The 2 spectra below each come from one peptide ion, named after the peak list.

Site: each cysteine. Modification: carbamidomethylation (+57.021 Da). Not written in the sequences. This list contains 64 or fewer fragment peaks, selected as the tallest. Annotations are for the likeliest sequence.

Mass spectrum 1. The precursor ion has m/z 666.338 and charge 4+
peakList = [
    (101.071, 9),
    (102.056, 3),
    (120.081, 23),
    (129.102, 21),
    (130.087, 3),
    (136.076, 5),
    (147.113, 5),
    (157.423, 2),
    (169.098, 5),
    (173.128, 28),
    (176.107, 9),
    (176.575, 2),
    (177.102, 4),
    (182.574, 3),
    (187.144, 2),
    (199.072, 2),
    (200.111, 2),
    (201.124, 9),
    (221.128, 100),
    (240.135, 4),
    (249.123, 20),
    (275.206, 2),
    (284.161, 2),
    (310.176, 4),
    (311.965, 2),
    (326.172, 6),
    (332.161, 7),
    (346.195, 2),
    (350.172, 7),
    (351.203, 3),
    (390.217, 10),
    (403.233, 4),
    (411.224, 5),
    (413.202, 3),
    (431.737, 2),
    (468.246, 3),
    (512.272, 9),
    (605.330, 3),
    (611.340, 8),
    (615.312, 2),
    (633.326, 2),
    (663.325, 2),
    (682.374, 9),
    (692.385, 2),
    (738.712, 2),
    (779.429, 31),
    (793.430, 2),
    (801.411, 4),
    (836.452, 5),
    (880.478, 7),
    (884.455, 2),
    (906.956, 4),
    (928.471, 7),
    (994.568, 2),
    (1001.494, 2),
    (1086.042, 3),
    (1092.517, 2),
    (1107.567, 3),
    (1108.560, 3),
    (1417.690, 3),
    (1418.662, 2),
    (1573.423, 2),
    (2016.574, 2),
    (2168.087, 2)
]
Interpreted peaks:
* 147.113 = y_1+
* 310.176 = y_2+
* 411.224 = y_3+
* 512.272 = y_4+
* 611.340 = y_5+
* 682.374 = y_6+
* 779.429 = y_7+
* 390.217 = y_7++
* 880.478 = y_8+
* 1417.690 = y_13+
* 928.471 = y_17++
* 1107.567 = y_20++
* 738.712 = y_20+++
* 249.123 = b_2+
* 350.172 = b_3+
* 129.102 = y_1-H2O+
* 130.087 = y_1-NH3+
* 431.737 = y_8-H2O++
* 332.161 = b_3-H2O+
* 221.128 = a_2+
* 169.098 = int PA
* 173.128 = int TV-CO
* 201.124 = int TV
* 326.172 = int PEV
* 633.326 = int PAVTTY
* 102.056 = E immonium
* 120.081 = F immonium
* 136.076 = Y immonium
Putative IDs:
1. TFTVTEKPEVIDASELTPAVTTYK and a sodium ion in place of a proton (+21.982 Da), position not fixed by the fragments (confidence 90%)

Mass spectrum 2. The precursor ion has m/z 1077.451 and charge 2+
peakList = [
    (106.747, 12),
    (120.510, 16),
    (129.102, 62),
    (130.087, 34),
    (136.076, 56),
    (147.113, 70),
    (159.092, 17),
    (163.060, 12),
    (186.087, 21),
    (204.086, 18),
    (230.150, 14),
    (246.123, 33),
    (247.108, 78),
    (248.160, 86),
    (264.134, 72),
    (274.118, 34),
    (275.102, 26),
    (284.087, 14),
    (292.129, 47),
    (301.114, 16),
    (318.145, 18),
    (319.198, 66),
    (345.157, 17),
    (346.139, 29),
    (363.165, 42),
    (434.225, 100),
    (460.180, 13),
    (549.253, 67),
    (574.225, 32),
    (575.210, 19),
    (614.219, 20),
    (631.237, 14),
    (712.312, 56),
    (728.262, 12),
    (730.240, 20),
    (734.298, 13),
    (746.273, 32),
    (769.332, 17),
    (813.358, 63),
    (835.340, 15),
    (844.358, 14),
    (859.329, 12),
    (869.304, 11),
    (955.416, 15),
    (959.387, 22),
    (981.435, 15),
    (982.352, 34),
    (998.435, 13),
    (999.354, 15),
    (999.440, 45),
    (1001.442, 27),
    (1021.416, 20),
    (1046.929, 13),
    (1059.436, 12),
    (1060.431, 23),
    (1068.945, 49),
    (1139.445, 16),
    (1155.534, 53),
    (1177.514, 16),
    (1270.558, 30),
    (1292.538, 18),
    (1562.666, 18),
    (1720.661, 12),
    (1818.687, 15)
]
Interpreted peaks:
* 147.113 = y_1+
* 248.160 = y_2+
* 319.198 = y_3+
* 434.225 = y_4+
* 549.253 = y_5+
* 712.312 = y_6+
* 813.358 = y_7+
* 999.440 = y_8+
* 1155.534 = y_10+
* 1270.558 = y_11+
* 292.129 = b_2+
* 363.165 = b_3+
* 614.219 = b_5+
* 728.262 = b_6+
* 129.102 = y_1-H2O+
* 130.087 = y_1-NH3+
* 230.150 = y_2-H2O+
* 981.435 = y_8-H2O+
* 274.118 = b_2-H2O+
* 275.102 = b_2-NH3+
* 345.157 = b_3-H2O+
* 346.139 = b_3-NH3+
* 460.180 = b_4-NH3+
* 982.352 = b_9-NH3+
* 1818.687 = b_16-NH3+
* 264.134 = a_2+
* 1068.945 = prec-NH3++
* 186.087 = int AN
* 136.076 = Y immonium
* 159.092 = W immonium
Putative IDs:
1. QYANDNGVDGVWTYDDATK with a sodium ion in place of a proton (+21.982 Da) (unlocalised) (confidence 90%)

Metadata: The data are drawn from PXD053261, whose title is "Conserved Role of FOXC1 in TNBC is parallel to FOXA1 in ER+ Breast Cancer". The sample was taken from Homo sapiens. Sample conditions: strain: BT-549; material: cells (chromatin lysate); health: triple-negative breast cancer; medium: RPMI 1640 with 10% FBS; treatment: IgG control pull-down; extract: RIME immunoprecipitation, on-bead tryptic digest. The digestion used trypsin. Instrument: Q Exactive HF, HCD.